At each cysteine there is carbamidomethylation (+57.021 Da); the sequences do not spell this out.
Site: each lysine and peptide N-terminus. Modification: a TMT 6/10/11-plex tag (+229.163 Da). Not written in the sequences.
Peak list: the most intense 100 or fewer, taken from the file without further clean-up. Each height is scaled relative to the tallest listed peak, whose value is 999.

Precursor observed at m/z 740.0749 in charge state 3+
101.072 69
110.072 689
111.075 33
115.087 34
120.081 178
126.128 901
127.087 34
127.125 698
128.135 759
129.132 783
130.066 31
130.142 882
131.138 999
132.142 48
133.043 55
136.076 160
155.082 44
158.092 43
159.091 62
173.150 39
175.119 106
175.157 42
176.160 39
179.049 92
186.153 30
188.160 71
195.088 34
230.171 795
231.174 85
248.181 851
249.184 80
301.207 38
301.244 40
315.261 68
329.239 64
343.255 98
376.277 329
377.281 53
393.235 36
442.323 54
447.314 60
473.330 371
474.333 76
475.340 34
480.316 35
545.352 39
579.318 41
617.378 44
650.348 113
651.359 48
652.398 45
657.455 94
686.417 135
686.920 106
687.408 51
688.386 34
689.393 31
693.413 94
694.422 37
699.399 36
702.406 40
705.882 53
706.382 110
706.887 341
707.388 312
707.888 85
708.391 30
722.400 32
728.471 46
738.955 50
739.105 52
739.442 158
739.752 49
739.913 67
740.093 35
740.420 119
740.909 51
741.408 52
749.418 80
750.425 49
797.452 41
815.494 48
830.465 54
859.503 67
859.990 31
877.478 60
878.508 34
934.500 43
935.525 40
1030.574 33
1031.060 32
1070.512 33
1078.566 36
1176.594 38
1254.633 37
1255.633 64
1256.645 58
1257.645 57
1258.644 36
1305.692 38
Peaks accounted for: 376.277 y1 +K, 473.330 y2 +P, 693.413 y4 +GY, 830.465 y5 +H, 393.235 b1 +Y, 579.318 b2 +W, 650.348 b3 +A, 749.418 b4 +V, 877.478 b5 +Q, 934.500 b6 +G, 1176.594 b8 +QN, 101.072 imm. Q, 110.072 imm. H, 136.076 imm. Y, 159.091 imm. W, 230.171 cleaved tag, 126.128 tag reporter, 127.125 tag reporter, 128.135 tag reporter, 129.132 tag reporter, 130.142 tag reporter, 131.138 tag reporter, 111.075 imm. H isotope, 132.142 tag reporter isotope, 231.174 cleaved tag isotope, 377.281 y1 isotope, 474.333 y2 isotope, 475.340 y2 2nd isotope, 694.422 y4 isotope, 750.425 b4 isotope
Suggested sequence: YWAVQGQNVLHGYPK
Match confidence: 90%
Elemental formula: C99[13C]8H158N24[15N]2O25; Calculated mass: 2217.2101 Da; Matched intensity: 62%; Bonds covered: 11 of 14; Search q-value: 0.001; Precursor neutral mass: 2217.203 Da; Residues whose order the peaks leave open: Q7-N8, V9-L10, G12-Y13

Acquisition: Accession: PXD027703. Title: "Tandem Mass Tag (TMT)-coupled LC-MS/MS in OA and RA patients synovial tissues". Origin (species): Homo sapiens. Conditions of this sample: run type: fraction series; material: synovial tissue; mixed groups: rheumatoid arthritis pools and osteoarthritis pools; extract: high pH reversed-phase peptide fraction. Enzyme used for proteolysis: trypsin. Instrument: Q Exactive (fragmentation by HCD).